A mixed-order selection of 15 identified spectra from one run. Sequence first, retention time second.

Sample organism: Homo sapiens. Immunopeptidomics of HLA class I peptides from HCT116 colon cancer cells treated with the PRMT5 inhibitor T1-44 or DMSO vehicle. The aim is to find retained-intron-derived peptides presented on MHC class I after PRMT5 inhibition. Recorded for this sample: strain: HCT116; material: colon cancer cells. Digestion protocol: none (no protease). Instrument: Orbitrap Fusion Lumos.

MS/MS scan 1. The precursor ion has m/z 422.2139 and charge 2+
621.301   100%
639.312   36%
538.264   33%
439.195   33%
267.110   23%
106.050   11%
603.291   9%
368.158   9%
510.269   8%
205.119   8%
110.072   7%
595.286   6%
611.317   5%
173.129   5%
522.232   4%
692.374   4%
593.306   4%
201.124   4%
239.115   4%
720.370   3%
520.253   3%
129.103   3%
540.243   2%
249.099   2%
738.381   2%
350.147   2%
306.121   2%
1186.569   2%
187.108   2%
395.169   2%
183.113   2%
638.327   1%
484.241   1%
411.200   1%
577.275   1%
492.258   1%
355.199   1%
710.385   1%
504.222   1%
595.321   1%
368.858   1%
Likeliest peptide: HETAVTVS
Confidence: 0.99
Runners-up: none found
Fragment annotation: y1+ = 106.050, Imm-H = 110.072, int VT-CO = 173.129, int VT-H2O = 183.113, y2-H2O+ = 187.108, int VT = 201.124, y2+ = 205.119, a2+ = 239.115, b2-H2O+ = 249.099, b2+ = 267.110, b3-H2O+ = 350.147, b3+ = 368.158, a4+ = 411.200, b4+ = 439.195, a5+ = 510.269, b5-H2O+ = 520.253, b5+ = 538.264, a6+ = 611.317, b6-H2O+ = 621.301, b6+ = 639.312, a7+ = 710.385, b7-H2O+ = 720.370, b7+ = 738.381
tR = 29.2 min

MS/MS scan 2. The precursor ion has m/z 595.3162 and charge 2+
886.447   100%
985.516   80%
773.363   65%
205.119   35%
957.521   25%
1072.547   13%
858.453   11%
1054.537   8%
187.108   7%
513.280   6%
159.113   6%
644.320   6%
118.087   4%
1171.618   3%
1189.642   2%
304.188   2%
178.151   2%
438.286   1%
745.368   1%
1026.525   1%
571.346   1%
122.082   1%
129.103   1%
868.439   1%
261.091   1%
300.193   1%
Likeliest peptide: RQLDMELVSV
Confidence: 0.99
Runners-up: none found
Fragment annotation: y1+ = 118.087, y2-H2O+ = 187.108, y2+ = 205.119, int ME = 261.091, int LVS = 300.193, y3+ = 304.188, b4+ = 513.280, b5+ = 644.320, a6+ = 745.368, b6+ = 773.363, a7+ = 858.453, b7-H2O+ = 868.439, b7+ = 886.447, a8+ = 957.521, b8+ = 985.516, b9-H2O+ = 1054.537, b9+ = 1072.547
tR = 66.2 min

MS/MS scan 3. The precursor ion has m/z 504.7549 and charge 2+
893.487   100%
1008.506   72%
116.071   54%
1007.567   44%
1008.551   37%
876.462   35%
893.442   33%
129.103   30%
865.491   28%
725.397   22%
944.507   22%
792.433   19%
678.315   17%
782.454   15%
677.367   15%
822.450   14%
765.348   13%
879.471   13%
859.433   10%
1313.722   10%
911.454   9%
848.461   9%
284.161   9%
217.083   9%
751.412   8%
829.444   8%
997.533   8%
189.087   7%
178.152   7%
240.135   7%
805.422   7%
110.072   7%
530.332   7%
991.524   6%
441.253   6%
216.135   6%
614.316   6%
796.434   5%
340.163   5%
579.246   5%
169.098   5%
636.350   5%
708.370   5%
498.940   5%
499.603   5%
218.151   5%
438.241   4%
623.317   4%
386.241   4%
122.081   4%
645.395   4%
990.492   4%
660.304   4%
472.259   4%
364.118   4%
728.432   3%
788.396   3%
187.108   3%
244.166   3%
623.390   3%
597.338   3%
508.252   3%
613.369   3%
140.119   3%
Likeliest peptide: SEM[Oxidation]SKVSKP
Confidence: 0.99
Runners-up: none found
Fragment annotation: y1+ = 116.071, a2+ = 189.087, b2+ = 217.083, y2+ = 244.166, b3+ = 364.118, b5+ = 579.246, b6-CH4SO+ = 614.316, y6+ = 645.395, b6-H2O+ = 660.304, b6+ = 678.315, y7-CH4SO+ = 728.432, b7+ = 765.348, y7+ = 792.433, b8-CH4SO+ = 829.444, b8+ = 893.442, precursor+ = 1008.506
Apparently also in the isolation window: KEKPNQPAP, charge 2, m/z 504.78; its peaks: y2+ = 187.108, y3+ = 284.161, b3+ = 386.241, b5+ = 597.338, y6+ = 623.317, b6+ = 725.397, y7+ = 751.412, b7+ = 822.450, b8+ = 893.487
tR = 21.4 min

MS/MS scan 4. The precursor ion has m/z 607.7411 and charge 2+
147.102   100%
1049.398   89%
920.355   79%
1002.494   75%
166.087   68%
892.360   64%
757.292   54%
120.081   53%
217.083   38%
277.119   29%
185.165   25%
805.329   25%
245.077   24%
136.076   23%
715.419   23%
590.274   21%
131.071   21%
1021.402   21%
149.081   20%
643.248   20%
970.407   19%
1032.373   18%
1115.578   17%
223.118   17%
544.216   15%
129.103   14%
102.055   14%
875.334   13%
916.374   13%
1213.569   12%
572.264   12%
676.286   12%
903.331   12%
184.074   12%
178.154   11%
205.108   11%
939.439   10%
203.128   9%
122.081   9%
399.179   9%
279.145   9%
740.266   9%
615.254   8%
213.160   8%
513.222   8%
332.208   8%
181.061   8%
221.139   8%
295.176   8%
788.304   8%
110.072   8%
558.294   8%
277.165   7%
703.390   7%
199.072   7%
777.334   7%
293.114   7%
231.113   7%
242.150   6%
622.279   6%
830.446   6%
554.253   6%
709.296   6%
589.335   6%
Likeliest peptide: DENFHNYEF
Confidence: 0.99
Runners-up: none found
Fragment annotation: Imm-E = 102.055, Imm-H = 110.072, Imm-F = 120.081, Imm-Y = 136.076, y1+ = 166.087, a2+ = 217.083, b2+ = 245.077, y2-H2O+ = 277.119, int YE = 293.114, int NFH = 399.179, int NFHN = 513.222, int HNYE = 544.216, a5+ = 615.254, b5+ = 643.248, y5+ = 709.296, b6-NH3+ = 740.266, b6+ = 757.292, a7+ = 892.360, b7-NH3+ = 903.331, b7+ = 920.355, y7+ = 970.407, a8+ = 1021.402, b8-NH3+ = 1032.373, b8+ = 1049.398
tR = 62.1 min

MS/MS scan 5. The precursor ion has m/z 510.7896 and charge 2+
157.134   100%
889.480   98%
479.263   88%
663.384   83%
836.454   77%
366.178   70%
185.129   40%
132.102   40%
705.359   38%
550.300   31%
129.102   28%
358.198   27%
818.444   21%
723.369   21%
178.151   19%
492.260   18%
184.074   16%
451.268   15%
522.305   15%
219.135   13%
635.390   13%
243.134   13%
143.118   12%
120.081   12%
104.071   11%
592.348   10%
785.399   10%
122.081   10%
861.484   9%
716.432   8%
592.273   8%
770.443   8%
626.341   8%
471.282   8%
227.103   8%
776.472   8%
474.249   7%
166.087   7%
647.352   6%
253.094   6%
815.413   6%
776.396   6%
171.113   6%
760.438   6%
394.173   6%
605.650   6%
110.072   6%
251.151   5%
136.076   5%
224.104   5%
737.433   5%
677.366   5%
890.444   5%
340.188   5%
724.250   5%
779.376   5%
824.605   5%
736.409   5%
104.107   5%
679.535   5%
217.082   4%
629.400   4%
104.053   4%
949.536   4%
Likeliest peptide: ALIDHLPEI
Confidence: 0.99
Runners-up: none found
Fragment annotation: Imm-H = 110.072, y1+ = 132.102, a2+ = 157.134, b2+ = 185.129, int PE = 227.103, y2-H2O+ = 243.134, int HL = 251.151, int DH = 253.094, y3-H2O+ = 340.188, y3+ = 358.198, int IDH = 366.178, y4+ = 471.282, int LIDH = 479.263, a5+ = 522.305, b5+ = 550.300, a6+ = 635.390, b6+ = 663.384, y6-H2O+ = 705.359, y6+ = 723.369, b7+ = 760.438, y7-H2O+ = 818.444, y7+ = 836.454, a8+ = 861.484, b8+ = 889.480, y8+ = 949.536
tR = 75.4 min

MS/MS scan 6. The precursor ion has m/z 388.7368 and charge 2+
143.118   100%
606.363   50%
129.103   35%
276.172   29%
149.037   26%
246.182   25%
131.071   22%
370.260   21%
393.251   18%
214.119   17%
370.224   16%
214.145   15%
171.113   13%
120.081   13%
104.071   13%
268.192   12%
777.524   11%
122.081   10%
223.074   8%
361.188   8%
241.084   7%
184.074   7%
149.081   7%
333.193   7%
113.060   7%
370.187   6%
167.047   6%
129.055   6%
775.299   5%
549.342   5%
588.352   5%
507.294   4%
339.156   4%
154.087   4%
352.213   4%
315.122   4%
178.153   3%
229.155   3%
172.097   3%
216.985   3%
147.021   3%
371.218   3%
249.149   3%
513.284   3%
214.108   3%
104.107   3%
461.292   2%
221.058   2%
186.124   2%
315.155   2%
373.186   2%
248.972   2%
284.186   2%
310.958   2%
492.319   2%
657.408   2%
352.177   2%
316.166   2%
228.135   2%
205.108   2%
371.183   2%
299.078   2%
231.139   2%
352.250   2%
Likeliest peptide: GLGGVFKV
Confidence: 0.99
Runners-up: none found
Fragment annotation: Imm-F = 120.081, a2+ = 143.118, b2+ = 171.113, int GGV = 214.119, b3+ = 228.135, y2-NH3+ = 229.155, y2+ = 246.182, int GGVF = 361.188, y3+ = 393.251, y4+ = 492.319, b6-H2O+ = 513.284, y5+ = 549.342, y6+ = 606.363
tR = 58.0 min

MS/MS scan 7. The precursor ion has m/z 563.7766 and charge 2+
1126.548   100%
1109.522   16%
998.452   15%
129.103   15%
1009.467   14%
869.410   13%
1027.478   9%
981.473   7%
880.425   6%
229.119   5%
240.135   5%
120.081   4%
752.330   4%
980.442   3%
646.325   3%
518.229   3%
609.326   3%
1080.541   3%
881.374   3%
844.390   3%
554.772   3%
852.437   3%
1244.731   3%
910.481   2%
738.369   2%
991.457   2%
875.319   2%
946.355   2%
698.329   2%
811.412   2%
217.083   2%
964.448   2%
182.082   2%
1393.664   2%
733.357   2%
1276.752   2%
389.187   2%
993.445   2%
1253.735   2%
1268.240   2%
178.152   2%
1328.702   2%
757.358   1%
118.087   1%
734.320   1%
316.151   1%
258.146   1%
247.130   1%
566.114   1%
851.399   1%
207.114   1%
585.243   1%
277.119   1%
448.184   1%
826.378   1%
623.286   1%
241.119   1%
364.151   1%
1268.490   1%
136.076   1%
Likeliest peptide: KEMEKSFEV
Confidence: 0.99
Runners-up: none found
Fragment annotation: y1+ = 118.087, Imm-F = 120.081, y2-H2O+ = 229.119, b2-H2O+ = 240.135, b2-NH3+ = 241.119, y2+ = 247.130, b2+ = 258.146, int SFE = 364.151, b3+ = 389.187, b4+ = 518.229, precursor-H2O++ = 554.772, y5+ = 609.326, b5+ = 646.325, b6+ = 733.357, y6+ = 738.369, y7-H2O+ = 851.399, y7+ = 869.410, b7+ = 880.425, y8-H2O+ = 980.442, a8+ = 981.473, b8-H2O+ = 991.457, y8+ = 998.452, b8+ = 1009.467, precursor+ = 1126.548
Apparently also in the isolation window: SEVILHHEY, charge 2, m/z 563.78; its peaks: y1+ = 182.082, b2+ = 217.083, b3+ = 316.151, y3+ = 448.184, y4+ = 585.243, y5+ = 698.329, y6+ = 811.412, y7+ = 910.481
tR = 37.3 min

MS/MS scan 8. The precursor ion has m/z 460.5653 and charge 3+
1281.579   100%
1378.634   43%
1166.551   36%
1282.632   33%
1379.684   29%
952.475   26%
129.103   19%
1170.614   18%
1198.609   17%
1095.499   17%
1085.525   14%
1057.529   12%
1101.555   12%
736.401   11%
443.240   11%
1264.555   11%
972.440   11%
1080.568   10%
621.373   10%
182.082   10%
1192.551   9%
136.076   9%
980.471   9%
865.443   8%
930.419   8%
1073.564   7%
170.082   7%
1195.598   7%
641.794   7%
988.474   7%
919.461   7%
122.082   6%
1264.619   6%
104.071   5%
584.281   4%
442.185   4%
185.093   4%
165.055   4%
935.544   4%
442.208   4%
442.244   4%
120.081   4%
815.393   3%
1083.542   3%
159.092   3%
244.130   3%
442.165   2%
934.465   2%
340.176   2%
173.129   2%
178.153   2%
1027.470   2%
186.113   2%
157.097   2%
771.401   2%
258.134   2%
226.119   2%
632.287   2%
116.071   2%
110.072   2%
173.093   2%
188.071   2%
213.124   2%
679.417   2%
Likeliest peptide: PSDKSEDGRLIY
Confidence: 0.99
Runners-up: none found
Fragment annotation: Imm-Y = 136.076, a2+ = 157.097, y1+ = 182.082, b2+ = 185.093, int DGRL = 442.244, y5+ = 621.373, y6+ = 736.401, y7+ = 865.443, y8-H2O+ = 934.465, y8+ = 952.475, b9+ = 972.440, a10+ = 1057.529, y9+ = 1080.568, b10+ = 1085.525, a11+ = 1170.614, y10+ = 1195.598, b11+ = 1198.609, y11-H2O+ = 1264.619, y11+ = 1282.632, precursor+ = 1379.684
tR = 39.4 min

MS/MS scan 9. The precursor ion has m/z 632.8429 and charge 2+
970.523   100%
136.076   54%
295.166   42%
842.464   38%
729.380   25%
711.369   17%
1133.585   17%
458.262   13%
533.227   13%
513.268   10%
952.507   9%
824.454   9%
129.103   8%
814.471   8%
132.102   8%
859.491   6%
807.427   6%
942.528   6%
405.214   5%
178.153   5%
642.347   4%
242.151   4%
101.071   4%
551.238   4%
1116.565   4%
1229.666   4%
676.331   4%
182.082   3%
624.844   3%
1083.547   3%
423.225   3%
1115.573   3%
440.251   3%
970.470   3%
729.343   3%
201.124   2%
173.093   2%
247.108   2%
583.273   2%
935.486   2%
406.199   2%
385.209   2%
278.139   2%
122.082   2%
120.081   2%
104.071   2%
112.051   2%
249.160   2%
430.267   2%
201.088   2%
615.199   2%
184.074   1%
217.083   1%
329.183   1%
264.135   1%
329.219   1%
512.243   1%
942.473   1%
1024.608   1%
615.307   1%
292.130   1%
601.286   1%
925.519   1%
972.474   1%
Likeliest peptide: KLSEPSSLQYL
Confidence: 0.99
Runners-up: none found
Fragment annotation: Imm-Q = 101.071, y1+ = 132.102, Imm-Y = 136.076, int LS = 201.124, int SE = 217.083, int LQ = 242.151, int QY-CO = 264.135, int QY = 292.130, y2+ = 295.166, int SLQ = 329.183, b3+ = 329.219, int PSSL = 385.209, y3-H2O+ = 405.214, y3-NH3+ = 406.199, y3+ = 423.225, a4+ = 430.267, b4-H2O+ = 440.251, b4+ = 458.262, int PSSLQ = 513.268, b6+ = 642.347, int PSSLQY = 676.331, b7-H2O+ = 711.369, b7+ = 729.380, y7+ = 807.427, a8+ = 814.471, b8-H2O+ = 824.454, b8+ = 842.464, a9+ = 942.528, b9-H2O+ = 952.507, b9+ = 970.523, b10-H2O+ = 1115.573, b10-NH3+ = 1116.565, b10+ = 1133.585
tR = 60.3 min

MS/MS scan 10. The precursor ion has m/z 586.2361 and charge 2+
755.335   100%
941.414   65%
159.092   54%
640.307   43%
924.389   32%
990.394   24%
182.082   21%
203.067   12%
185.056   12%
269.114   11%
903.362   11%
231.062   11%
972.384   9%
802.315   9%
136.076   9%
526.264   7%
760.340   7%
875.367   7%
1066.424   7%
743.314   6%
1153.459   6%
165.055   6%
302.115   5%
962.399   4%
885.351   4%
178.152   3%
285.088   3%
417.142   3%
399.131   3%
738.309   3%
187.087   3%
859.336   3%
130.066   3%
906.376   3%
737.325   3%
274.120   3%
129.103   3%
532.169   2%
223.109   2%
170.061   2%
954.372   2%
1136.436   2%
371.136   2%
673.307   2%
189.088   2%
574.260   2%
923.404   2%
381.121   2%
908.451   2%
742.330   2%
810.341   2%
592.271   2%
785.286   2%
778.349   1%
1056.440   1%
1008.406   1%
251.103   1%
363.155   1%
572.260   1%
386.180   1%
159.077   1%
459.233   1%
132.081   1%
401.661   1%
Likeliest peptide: DDWDNRTSY
Confidence: 0.99
Runners-up: none found
Fragment annotation: Imm-Y = 136.076, Imm-W = 159.092, y1+ = 182.082, int TS = 189.088, a2+ = 203.067, b2+ = 231.062, y2-H2O+ = 251.103, y2+ = 269.114, int DW-CO = 274.120, int DW = 302.115, int DNR = 386.180, b3-H2O+ = 399.131, b6++ = 401.661, b3+ = 417.142, int NRTS = 459.233, y4+ = 526.264, b4+ = 532.169, int WDNR = 572.260, y5+ = 640.307, y6-H2O+ = 737.325, y6-NH3+ = 738.309, y6+ = 755.335, b6-NH3+ = 785.286, b6+ = 802.315, a7+ = 875.367, b7-H2O+ = 885.351, b7+ = 903.362, y7-H2O+ = 923.404, y7-NH3+ = 924.389, y7+ = 941.414, a8+ = 962.399, b8-H2O+ = 972.384, b8+ = 990.394, y8+ = 1056.440
tR = 49.2 min

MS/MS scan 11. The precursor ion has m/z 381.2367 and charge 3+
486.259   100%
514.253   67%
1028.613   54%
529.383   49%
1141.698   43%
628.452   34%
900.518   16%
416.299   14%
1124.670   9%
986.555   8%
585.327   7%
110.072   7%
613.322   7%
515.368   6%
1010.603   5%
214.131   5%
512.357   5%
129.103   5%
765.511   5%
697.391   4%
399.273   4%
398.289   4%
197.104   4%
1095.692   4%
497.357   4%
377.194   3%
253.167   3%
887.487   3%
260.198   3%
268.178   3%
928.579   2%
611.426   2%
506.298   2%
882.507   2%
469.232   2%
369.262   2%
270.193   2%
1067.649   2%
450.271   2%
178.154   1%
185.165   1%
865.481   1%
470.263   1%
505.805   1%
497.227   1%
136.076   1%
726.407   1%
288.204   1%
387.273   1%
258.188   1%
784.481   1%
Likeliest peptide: GRYHVIRKL
Confidence: 0.99
Runners-up: none found
Fragment annotation: Imm-H = 110.072, Imm-Y = 136.076, b2-NH3+ = 197.104, b2+ = 214.131, y2+ = 260.198, int IR = 270.193, int VIR = 369.262, b3+ = 377.194, y3-H2O+ = 398.289, y3-NH3+ = 399.273, y3+ = 416.299, a4+ = 486.259, b4-NH3+ = 497.227, int VIRK = 497.357, b8++ = 505.805, y4-NH3+ = 512.357, b4+ = 514.253, y4+ = 529.383, a5+ = 585.327, y5-NH3+ = 611.426, b5+ = 613.322, y5+ = 628.452, b6+ = 726.407, y6+ = 765.511, b7-NH3+ = 865.481, b7+ = 882.507, y7+ = 928.579, b8+ = 1010.603, y8-NH3+ = 1067.649, precursor+ = 1141.698
tR = 28.6 min

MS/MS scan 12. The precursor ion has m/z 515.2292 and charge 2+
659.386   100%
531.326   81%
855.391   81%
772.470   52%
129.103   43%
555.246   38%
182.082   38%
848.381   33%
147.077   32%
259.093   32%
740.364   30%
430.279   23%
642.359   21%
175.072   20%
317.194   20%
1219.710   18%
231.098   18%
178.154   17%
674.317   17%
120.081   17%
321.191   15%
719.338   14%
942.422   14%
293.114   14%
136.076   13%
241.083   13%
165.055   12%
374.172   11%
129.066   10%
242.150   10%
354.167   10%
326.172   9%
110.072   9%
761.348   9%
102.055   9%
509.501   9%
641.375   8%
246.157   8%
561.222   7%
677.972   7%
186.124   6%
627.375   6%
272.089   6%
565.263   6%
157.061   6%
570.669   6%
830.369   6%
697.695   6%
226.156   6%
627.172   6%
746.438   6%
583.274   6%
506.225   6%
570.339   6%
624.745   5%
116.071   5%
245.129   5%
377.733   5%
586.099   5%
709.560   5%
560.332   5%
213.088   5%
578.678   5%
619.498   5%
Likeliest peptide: SSDGKPFEY
Confidence: 0.99
Runners-up: none found
Fragment annotation: Imm-E = 102.055, Imm-F = 120.081, Imm-Y = 136.076, a2+ = 147.077, b2-H2O+ = 157.061, b2+ = 175.072, y1+ = 182.082, b3-H2O+ = 272.089, y2-H2O+ = 293.114, int PFE = 374.172, precursor-H2O++ = 506.225, y4+ = 555.246, b7+ = 719.338, y6+ = 740.364, b8-H2O+ = 830.369, b8+ = 848.381, y7+ = 855.391, y8+ = 942.422
tR = 44.0 min

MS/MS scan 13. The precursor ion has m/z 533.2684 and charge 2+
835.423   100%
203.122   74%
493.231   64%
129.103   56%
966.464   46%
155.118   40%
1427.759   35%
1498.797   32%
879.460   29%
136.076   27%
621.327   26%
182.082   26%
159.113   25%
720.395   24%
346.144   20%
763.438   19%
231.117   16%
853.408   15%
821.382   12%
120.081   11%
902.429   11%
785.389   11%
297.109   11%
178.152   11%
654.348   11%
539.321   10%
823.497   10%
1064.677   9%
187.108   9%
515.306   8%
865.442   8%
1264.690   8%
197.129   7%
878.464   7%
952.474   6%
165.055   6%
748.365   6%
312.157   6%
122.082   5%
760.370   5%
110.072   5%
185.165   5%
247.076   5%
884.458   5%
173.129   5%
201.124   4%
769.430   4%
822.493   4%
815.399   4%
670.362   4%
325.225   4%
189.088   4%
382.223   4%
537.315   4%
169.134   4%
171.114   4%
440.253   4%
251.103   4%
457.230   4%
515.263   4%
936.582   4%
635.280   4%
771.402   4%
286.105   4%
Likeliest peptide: VMDVKPVDY
Confidence: 0.99
Runners-up: none found
Fragment annotation: Imm-Y = 136.076, int PV-CO = 169.134, y1+ = 182.082, int PV = 197.129, a2+ = 203.122, b2+ = 231.117, int MD = 247.076, y2+ = 297.109, int PVD = 312.157, int VKP = 325.225, b3+ = 346.144, int DVKP = 440.253, y4+ = 493.231, y5+ = 621.327, b6+ = 670.362, y6+ = 720.395, b7+ = 769.430, y7+ = 835.423, b8+ = 884.458, y8+ = 966.464
tR = 52.0 min

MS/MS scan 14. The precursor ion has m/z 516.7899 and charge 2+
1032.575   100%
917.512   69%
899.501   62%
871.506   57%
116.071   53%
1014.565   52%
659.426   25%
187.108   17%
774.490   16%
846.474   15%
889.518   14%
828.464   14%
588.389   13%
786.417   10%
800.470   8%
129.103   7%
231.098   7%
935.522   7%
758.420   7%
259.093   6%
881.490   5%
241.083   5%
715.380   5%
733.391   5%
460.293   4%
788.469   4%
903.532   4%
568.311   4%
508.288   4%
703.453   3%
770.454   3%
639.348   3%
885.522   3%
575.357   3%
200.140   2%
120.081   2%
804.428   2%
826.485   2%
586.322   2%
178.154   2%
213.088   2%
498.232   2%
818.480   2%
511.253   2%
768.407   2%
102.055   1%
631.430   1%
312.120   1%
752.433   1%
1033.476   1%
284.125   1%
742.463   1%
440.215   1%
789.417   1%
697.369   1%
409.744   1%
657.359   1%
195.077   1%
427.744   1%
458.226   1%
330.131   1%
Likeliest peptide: EEAKKFLAP
Confidence: 0.99
Runners-up: none found
Fragment annotation: a1+ = 102.055, y1+ = 116.071, Imm-F = 120.081, y2+ = 187.108, int AK = 200.140, a2+ = 231.098, b2-H2O+ = 241.083, b2+ = 259.093, b3-H2O+ = 312.120, b3+ = 330.131, b4-H2O+ = 440.215, b4+ = 458.226, int KFLA = 460.293, b5-H2O+ = 568.311, y5+ = 575.357, b5+ = 586.322, y6+ = 703.453, b6-H2O+ = 715.380, b6+ = 733.391, y7+ = 774.490, a7+ = 818.480, b7-H2O+ = 828.464, b7+ = 846.474, y8-H2O+ = 885.522, a8+ = 889.518, b8-H2O+ = 899.501, y8+ = 903.532, b8+ = 917.512, precursor+ = 1032.575
tR = 36.6 min

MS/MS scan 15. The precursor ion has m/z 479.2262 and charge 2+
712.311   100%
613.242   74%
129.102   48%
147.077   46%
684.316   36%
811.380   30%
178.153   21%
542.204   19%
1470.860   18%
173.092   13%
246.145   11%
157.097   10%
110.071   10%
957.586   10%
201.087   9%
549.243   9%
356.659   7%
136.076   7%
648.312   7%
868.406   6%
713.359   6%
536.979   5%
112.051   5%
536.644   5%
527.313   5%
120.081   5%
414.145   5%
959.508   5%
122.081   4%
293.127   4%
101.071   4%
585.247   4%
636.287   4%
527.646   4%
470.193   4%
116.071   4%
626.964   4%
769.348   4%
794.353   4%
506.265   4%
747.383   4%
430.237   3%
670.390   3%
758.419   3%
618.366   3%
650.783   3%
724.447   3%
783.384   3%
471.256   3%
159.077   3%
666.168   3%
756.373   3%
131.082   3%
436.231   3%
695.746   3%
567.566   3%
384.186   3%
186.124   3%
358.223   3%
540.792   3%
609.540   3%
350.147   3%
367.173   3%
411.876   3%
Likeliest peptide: M[Oxidation]EHQAVVGA
Confidence: 0.99
Runners-up: none found
Fragment annotation: Imm-Q = 101.071, Imm-H = 110.071, int VG-CO = 129.102, y2+ = 147.077, int VG = 157.097, y3+ = 246.145, b3-CH4SO+ = 350.147, b6++ = 356.659, b3+ = 414.145, int HQAV = 436.231, b4+ = 542.204, b5-CH4SO+ = 549.243, a5+ = 585.247, b5+ = 613.242, b6-CH4SO+ = 648.312, a6+ = 684.316, b6+ = 712.311, b7-CH4SO+ = 747.383, a7+ = 783.384, b7-NH3+ = 794.353, b7+ = 811.380, b8+ = 868.406
tR = 28.9 min